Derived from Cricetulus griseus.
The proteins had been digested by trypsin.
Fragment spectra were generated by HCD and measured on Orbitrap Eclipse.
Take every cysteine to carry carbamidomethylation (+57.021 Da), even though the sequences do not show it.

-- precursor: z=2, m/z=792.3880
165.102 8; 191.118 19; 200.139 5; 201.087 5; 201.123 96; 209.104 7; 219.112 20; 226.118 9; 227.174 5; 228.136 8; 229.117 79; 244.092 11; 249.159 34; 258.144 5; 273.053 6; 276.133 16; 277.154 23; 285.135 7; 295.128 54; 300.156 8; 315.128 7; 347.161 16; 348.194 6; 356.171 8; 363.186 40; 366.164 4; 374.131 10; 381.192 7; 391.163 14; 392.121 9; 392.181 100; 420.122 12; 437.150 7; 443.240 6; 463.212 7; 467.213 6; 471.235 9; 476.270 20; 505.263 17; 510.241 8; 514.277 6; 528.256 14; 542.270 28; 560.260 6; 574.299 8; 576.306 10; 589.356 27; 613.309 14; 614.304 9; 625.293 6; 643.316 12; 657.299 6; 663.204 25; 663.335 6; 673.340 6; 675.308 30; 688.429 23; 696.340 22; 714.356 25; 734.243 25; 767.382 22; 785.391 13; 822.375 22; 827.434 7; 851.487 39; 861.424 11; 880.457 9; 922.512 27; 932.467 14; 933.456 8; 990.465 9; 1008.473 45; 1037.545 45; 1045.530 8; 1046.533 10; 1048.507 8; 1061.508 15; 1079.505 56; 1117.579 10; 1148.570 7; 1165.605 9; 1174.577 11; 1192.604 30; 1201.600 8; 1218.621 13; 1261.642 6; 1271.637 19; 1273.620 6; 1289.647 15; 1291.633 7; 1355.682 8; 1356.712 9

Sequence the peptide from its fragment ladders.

In neutral form, the 2+ precursor at m/z 792.3880 has a mass of 1582.761 Da.

y-ion ladder, read starting at the C-terminus, from H2O plus a proton (19.018):
y2 295.128: +276.110 = possibly E + F
y3 366.164: +71.036 = A
y4 467.213: +101.049 = T
y6 675.308: +208.095 = possibly A + H
y7 822.375: +147.067 = F
y(n) 1008.473: +186.098 = possibly W, or S + V
y(n) 1079.505: +71.032 = A
y(n) 1192.604: +113.099 = L/I
y(n) 1355.682: +163.078 = Y
Delta mass, final y ion to intact peptide (MH+): 228.09 = possibly M + P, or N + N

b ions read from the N-terminal end; the starting point is a proton (1.007):
b2 229.117: +228.110 = possibly D + L/I, or E + V, or M + P
b3 392.181: +163.064 = Y
b4 505.263: +113.082 = L/I
b5 576.306: +71.043 = A
b6 663.335: +87.029 = S
b(n) 1046.533: +383.198 = an unassigned stretch
b(n) 1117.579: +71.046 = A
b(n) 1218.621: +101.042 = T
b(n) 1289.647: +71.026 = A
Beyond the last b ion, up to the whole peptide (MH+, less water): 276.11 = possibly E + F

Joining the ladders at b 663.335 and y 822.375: 99.07 = V
Joining the ladders at b 1046.533 and y 675.308: 137.06 = H

So far the sequence reads [228.110 Da]YLASVFHATA[276.110 Da], with masses in place of the unread parts. Mass does not tell L from I, so L stands for either.

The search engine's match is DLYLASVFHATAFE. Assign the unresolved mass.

228.110 = DL (calculated 228.111)
276.110 = FE (calculated 276.111)
Peptide mass: 1582.767 Da (calculated).

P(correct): 99%
What each peak is:
* 295.13 = y2+
* 366.16 = y3+
* 467.21 = y4+
* 675.31 = y6+
* 822.38 = y7+
* 1008.47 = y9+
* 1079.51 = y10+
* 1192.60 = y11+
* 1355.68 = y12+
* 229.12 = b2+
* 392.18 = b3+
* 505.26 = b4+
* 576.31 = b5+
* 663.34 = b6+
* 1046.53 = b9+
* 1117.58 = b10+
* 1218.62 = b11+
* 1289.65 = b12+
* 657.30 = y6-H2O+
* 990.47 = y9-H2O+
* 1061.51 = y10-H2O+
* 1174.58 = y11-H2O+
* 1271.64 = b12-H2O+
* 201.12 = a2+
* 191.12 = internal-AF-CO
* 209.10 = internal-HA
* 219.11 = internal-AF
* 249.16 = internal-LY-CO
* 258.14 = internal-ASV
* 277.15 = internal-LY
* 285.14 = internal-FH
* 348.19 = internal-YLA
* 356.17 = internal-FHA
* 471.24 = internal-SVFH